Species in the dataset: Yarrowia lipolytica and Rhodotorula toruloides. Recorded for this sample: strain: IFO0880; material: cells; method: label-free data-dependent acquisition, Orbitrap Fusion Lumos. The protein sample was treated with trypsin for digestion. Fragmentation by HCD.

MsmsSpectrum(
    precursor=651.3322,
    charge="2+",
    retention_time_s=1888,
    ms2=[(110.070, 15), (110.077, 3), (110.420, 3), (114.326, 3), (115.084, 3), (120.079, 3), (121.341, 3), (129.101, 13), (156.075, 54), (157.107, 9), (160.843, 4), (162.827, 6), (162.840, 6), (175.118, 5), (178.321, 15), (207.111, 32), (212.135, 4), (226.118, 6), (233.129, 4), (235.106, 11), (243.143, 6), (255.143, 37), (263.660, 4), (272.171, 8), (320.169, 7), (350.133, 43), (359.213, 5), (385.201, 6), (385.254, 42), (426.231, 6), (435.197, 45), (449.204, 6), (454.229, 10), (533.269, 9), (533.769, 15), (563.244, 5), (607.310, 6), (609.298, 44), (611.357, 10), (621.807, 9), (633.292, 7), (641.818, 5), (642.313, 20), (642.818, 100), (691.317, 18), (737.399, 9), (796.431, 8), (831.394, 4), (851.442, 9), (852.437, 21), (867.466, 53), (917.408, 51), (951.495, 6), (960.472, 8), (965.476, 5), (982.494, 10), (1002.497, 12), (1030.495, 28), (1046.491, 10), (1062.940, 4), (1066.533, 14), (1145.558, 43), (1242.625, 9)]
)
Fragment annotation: 157.107 (y1-H2O); 175.118 (y1); 255.143 (y2-NH3); 272.171 (y2); 320.169 (b2); 350.133 (internal YDA); 385.254 (y3); 435.197 (b3); 454.229 (internal NPEL); 611.357 (y5); 642.818 (precursor-NH3 2+); 691.317 (b6); 796.431 (y7); 867.466 (y8); 917.408 (b8); 965.476 (y9-NH3); 982.494 (y9); 1002.497 (a9); 1030.495 (b9); 1145.558 (y10)
Shortlist: {"RYDAANPELPR": 0.99}
Modified residues: none
Molecular formula: C56H88N18O18
Precursor mass error: -2.0 ppm
Explained intensity: 56%
Bond coverage: 8 of 10
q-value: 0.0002